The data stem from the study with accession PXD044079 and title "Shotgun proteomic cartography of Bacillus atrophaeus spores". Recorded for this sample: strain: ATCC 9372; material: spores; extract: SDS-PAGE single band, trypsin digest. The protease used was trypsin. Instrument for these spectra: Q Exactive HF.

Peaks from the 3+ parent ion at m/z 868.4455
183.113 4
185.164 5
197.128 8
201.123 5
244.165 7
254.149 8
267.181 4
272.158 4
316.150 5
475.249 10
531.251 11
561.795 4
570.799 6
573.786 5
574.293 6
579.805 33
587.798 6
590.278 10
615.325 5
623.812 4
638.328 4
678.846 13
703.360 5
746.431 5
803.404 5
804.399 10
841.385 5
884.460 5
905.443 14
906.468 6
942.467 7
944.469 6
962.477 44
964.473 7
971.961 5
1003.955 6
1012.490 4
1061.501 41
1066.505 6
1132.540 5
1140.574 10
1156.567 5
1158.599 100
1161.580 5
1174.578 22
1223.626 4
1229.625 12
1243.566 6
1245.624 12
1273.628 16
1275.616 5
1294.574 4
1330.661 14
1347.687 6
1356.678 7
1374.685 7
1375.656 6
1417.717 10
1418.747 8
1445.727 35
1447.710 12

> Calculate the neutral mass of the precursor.
2602.315 Da, the result of (m/z minus 1.00728) times 3.

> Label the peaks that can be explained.
1158.60 (y(11)), 962.48 (y(9)), 1061.50 (b(9)), 1445.73 (b(13)), 579.81 (y(11)++), 1174.58 (b(10)), 1273.63 (b(11)), 1330.66 (y(13)), 905.44 (y(8)), 678.85 (b(12)-H2O++), 1245.62 (y(23)++), 1229.63 (y(12)), 531.25 (b(9)++), 590.28 (y(5)), 475.25 (y(4)), 804.40 (y(7)), 1140.57 (y(11)-H2O), 197.13 (internal-PV), 254.15 (internal-PVG), 1374.69 (b(12)), 1356.68 (b(12)-H2O), 942.47 (b(18)-NH3++), 944.47 (y(9)-H2O), 570.80 (y(11)-H2O++), 587.80 (b(10)++), 703.36 (y(6)), 316.15 (b(3)), 1156.57 (b(10)-H2O), 803.40 (b(7)), 615.33 (y(12)++), 201.12 (b(2)), 183.11 (b(2)-H2O), 272.16 (internal-VTA)

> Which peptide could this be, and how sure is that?
* ISDVMTREELVTAPVGTTLDQAEK: near certain

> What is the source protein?
Inosine-5'-monophosphate dehydrogenase (guaB, A0ABM5M3C1), residues 153 to 176.

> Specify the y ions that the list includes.
y4, y5, y6, y7, y8, y9, y11, y12, y13 and y23.

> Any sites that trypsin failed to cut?
After R7; 1 in total.

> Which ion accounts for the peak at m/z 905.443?
m/z 905.443 is y(8): the last 8 residues (TTLDQAEK), charge 1+.